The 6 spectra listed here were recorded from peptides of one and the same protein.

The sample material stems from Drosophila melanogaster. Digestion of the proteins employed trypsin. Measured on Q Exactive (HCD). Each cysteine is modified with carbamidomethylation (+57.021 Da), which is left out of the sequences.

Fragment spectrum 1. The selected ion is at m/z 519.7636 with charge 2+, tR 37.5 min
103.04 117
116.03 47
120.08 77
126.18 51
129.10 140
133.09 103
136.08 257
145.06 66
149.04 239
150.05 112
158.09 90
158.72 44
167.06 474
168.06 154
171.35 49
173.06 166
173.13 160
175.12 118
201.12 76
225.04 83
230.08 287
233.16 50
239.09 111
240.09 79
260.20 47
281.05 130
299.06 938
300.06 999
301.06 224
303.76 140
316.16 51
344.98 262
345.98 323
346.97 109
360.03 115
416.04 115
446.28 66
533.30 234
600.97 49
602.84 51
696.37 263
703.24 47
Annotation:
| m/z | ion |
|---|---|
| 175.12 | y1 |
| 446.28 | y4 |
| 533.30 | y5 |
| 696.37 | y6 |
| 173.06 | b2 |
| 230.08 | b3 |
| 158.09 | y1-NH3 |
| 316.16 | y3-NH3 |
| 145.06 | a2 |
| 136.08 | imm Y |
Best hit: DGGLYSISAR (secure, 99%)

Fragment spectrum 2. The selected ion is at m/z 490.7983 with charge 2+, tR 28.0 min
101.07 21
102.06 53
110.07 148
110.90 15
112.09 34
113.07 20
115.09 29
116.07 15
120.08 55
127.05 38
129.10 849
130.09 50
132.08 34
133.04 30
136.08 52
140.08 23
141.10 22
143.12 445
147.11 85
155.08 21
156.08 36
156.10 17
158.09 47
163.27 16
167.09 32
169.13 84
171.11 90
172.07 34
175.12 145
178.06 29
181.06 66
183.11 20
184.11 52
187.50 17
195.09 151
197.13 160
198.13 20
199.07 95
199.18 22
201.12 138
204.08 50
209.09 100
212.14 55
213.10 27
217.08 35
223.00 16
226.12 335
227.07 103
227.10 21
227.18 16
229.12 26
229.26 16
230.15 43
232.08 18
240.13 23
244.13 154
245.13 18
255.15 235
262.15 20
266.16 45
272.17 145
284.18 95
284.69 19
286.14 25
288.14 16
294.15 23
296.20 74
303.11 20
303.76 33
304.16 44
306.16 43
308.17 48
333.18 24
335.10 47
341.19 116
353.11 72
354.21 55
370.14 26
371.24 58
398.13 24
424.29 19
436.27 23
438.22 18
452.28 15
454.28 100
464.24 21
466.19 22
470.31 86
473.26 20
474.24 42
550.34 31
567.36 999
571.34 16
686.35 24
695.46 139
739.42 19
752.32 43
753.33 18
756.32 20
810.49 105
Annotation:
| m/z | ion |
|---|---|
| 175.12 | y1 |
| 272.17 | y2 |
| 371.24 | y3 |
| 470.31 | y4 |
| 567.36 | y5 |
| 695.46 | y6 |
| 810.49 | y7 |
| 171.11 | b2 |
| 286.14 | b3 |
| 158.09 | y1-NH3 |
| 255.15 | y2-NH3 |
| 354.21 | y3-NH3 |
| 550.34 | y5-NH3 |
| 143.12 | a2 |
| 296.20 | int(PVV) |
| 424.29 | int(KPVV) |
| 112.09 | imm R-NH3 |
Best hit: GIDKPVVPR (secure, 99%)

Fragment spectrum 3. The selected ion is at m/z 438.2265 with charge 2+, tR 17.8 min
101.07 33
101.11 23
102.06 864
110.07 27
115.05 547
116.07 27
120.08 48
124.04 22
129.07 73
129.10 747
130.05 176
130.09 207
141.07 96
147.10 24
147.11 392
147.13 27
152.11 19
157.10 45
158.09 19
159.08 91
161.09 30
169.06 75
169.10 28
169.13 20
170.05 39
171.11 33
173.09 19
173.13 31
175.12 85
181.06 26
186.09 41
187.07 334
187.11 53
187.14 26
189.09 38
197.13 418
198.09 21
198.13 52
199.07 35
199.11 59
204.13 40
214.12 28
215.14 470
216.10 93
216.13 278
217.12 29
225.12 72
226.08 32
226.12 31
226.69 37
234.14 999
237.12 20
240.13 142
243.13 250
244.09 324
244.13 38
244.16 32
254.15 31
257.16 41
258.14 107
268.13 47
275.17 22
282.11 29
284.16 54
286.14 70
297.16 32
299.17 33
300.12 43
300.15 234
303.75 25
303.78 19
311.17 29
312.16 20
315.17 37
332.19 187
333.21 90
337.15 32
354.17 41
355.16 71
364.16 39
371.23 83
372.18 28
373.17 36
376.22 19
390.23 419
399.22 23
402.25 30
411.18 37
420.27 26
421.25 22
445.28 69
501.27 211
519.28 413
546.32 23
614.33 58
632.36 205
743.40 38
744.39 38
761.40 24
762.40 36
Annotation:
| m/z | ion |
|---|---|
| 147.11 | y1 |
| 234.14 | y2 |
| 333.21 | y3 |
| 390.23 | y4 |
| 519.28 | y5 |
| 632.36 | y6 |
| 761.40 | y7 |
| 115.05 | b2 |
| 244.09 | b3 |
| 129.10 | y1-H2O |
| 130.09 | y1-NH3 |
| 216.13 | y2-H2O |
| 217.12 | y2-NH3 |
| 187.11 | y4-NH3^2+ |
| 501.27 | y5-H2O |
| 226.08 | b3-H2O |
| 216.10 | a3 |
| 226.12 | int(GVS-H2O) |
| 244.13 | int(GVS) |
| 268.13 | int(EGV-H2O) |
| 286.14 | int(EGV) |
| 300.15 | int(GEI) |
| 373.17 | int(EGVS) |
| 399.22 | int(IEGV) |
| 101.11 | imm K |
| 102.06 | imm E |
Best hit: GGEIEGVSK (secure, 99%)

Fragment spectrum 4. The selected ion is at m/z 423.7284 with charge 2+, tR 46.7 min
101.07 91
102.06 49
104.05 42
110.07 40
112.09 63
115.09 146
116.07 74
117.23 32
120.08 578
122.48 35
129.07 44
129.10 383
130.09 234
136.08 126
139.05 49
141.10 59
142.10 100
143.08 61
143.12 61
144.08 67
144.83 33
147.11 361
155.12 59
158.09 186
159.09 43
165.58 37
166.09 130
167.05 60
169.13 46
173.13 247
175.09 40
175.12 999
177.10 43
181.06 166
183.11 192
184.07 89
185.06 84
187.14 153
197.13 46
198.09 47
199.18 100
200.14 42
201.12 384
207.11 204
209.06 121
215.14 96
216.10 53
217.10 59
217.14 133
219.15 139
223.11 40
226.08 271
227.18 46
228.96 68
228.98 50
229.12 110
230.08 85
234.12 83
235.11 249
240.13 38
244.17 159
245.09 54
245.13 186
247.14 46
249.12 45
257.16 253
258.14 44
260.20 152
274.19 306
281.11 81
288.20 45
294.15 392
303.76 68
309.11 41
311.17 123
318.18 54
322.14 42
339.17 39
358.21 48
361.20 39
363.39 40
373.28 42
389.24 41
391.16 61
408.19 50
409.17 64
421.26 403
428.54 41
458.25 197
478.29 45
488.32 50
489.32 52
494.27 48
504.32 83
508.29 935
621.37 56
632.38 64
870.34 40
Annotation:
| m/z | ion |
|---|---|
| 175.12 | y1 |
| 274.19 | y2 |
| 421.26 | y3 |
| 508.29 | y4 |
| 621.37 | y5 |
| 226.08 | b2 |
| 339.17 | b3 |
| 158.09 | y1-NH3 |
| 257.16 | y2-NH3 |
| 209.06 | b2-NH3 |
| 322.14 | b3-NH3 |
| 408.19 | b4-H2O |
| 409.17 | b4-NH3 |
| 198.09 | a2 |
| 311.17 | a3 |
| 101.07 | imm Q |
| 112.09 | imm R-NH3 |
| 120.08 | imm F |
Best hit: [Gln->pyro-Glu]-QNISFVR (secure, 99%)

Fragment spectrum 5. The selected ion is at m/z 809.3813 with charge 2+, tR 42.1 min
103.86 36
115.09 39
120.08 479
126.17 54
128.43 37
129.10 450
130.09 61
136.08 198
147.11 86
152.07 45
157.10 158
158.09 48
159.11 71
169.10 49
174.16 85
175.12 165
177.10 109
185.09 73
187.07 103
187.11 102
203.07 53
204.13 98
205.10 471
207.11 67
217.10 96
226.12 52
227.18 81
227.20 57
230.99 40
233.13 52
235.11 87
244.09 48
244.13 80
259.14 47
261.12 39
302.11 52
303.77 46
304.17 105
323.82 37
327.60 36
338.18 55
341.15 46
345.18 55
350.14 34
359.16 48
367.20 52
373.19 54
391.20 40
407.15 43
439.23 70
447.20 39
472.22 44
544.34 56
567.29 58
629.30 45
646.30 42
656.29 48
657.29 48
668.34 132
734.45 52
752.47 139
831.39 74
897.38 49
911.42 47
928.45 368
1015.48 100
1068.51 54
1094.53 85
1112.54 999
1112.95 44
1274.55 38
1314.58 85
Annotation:
| m/z | ion |
|---|---|
| 175.12 | y1 |
| 338.18 | y2 |
| 439.23 | y3 |
| 567.29 | y4 |
| 668.34 | y5 |
| 831.39 | y6 |
| 928.45 | y7 |
| 1015.48 | y8 |
| 1112.54 | y9 |
| 1314.58 | y11 |
| 205.10 | b2 |
| 304.17 | b3 |
| 391.20 | b4 |
| 158.09 | y1-NH3 |
| 911.42 | y7-NH3 |
| 1094.53 | y9-H2O |
| 373.19 | b4-H2O |
| 177.10 | a2 |
| 129.10 | int(GV-CO) |
| 157.10 | int(GV) |
| 159.11 | int(VS-CO) |
| 169.10 | int(VS-H2O) |
| 185.09 | int(PS) |
| 187.11 | int(VS) |
| 203.07 | int(SD) |
| 226.12 | int(GVS-H2O) |
| 233.13 | int(PY-CO) |
| 244.13 | int(GVS) |
| 261.12 | int(PY) |
| 359.16 | int(GVSD) |
| 120.08 | imm F |
| 136.08 | imm Y |
Best hit: FGVSDPSPYTQTYR (secure, 99%)

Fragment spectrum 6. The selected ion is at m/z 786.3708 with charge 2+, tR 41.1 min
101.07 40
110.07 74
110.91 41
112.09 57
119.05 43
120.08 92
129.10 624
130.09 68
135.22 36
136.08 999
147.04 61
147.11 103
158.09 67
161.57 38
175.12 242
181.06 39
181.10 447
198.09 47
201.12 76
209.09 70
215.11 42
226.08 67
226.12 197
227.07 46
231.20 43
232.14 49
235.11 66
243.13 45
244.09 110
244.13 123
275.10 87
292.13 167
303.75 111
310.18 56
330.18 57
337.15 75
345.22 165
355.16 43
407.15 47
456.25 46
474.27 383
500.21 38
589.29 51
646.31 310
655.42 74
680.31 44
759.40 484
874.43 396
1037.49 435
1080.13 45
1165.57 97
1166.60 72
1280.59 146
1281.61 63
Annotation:
| m/z | ion |
|---|---|
| 175.12 | y1 |
| 232.14 | y2 |
| 345.22 | y3 |
| 474.27 | y4 |
| 589.29 | y5 |
| 646.31 | y6 |
| 759.40 | y7 |
| 874.43 | y8 |
| 1037.49 | y9 |
| 1165.57 | y10 |
| 1280.59 | y11 |
| 292.13 | b2 |
| 407.15 | b3 |
| 158.09 | y1-NH3 |
| 215.11 | y2-NH3 |
| 456.25 | y4-H2O |
| 275.10 | b2-NH3 |
| 680.31 | b5-H2O |
| 243.13 | int(EL) |
| 244.09 | int(QD) |
| 244.13 | int(DK) |
| 101.07 | imm Q |
| 112.09 | imm R-NH3 |
| 136.08 | imm Y |
Best hit: YQDKYDIGDELGR (secure, 99%)

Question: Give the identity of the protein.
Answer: Protein Obscurin (Obsc, A8DYP0).